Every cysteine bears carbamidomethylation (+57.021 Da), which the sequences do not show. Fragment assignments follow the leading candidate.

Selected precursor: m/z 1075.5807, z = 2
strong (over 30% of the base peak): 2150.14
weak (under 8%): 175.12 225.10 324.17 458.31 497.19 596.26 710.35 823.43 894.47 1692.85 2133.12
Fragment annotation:
| m/z | ion |
|---|---|
| 175.12 | y1 +R |
| 458.31 | y4 +VAL |
| 225.10 | b2 +SH |
| 324.17 | b3 +V |
| 1692.85 | b16 |
| 2150.14 | precursor |
Top candidate: SHVIVMAATNRPNSVDVALR (0.60)
Precursor neutral mass: 2149.147 Da

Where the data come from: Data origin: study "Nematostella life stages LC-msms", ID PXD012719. Origin (species): Nematostella vectensis. Digest: trypsin. Data were collected on Q Exactive. The peak lists were processed by MaxQuant, which moves fragments of known charge to their 1+ m/z.